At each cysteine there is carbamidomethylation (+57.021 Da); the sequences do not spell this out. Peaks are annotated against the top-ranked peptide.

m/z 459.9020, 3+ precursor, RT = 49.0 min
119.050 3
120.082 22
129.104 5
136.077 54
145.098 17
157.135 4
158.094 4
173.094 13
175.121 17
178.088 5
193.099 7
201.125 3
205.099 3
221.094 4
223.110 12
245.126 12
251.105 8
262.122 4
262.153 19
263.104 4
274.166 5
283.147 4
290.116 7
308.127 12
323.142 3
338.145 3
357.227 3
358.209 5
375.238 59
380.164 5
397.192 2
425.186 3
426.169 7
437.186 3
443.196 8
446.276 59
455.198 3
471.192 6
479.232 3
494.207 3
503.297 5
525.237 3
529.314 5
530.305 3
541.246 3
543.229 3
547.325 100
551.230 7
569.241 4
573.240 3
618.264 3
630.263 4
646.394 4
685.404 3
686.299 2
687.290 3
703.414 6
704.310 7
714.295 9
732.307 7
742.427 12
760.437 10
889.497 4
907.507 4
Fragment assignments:
120.082 imm. F
136.077 imm. Y
145.098 int TA-CO
158.094 y1-NH3+
173.094 int TA
175.121 y1+
193.099 int GY-CO
201.125 int VT
205.099 int FG
221.094 int GY
223.110 a2+
245.126 y2-NH3+
251.105 b2+
262.122 int FGG
262.153 y2+
274.166 y5++
290.116 b3-H2O+
308.127 b3+
357.227 y3-H2O+
358.209 y3-NH3+
375.238 y3+
425.186 int GYFG
443.196 a4+
446.276 y4+
455.198 int SGYF
471.192 b4+
529.314 y5-H2O+
547.325 y5+
618.264 b5+
646.394 y6+
685.404 y7-H2O+
703.414 y7+
704.310 a7+
714.295 b7-H2O+
732.307 b7+
742.427 y8-H2O+
760.437 y8+
889.497 y9-H2O+
907.507 y9+
Proposed sequence: YSGYFGGVTALSR
Estimated probability: 0.99
PTMs: none; Elemental formula: C63H92N16O19; Theoretical neutral mass: 1376.6725 Da; Mass error: +8.5 ppm; Share of listed intensity explained: 86%; Protein: Beta-1,4-galactosyltransferase 4 (B4GALT4, O60513); Protein's organism: Homo sapiens; Observed mass: 1376.684 Da

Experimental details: Origin (species): Homo sapiens. The digesting enzyme was trypsin. Peptides were fragmented with HCD.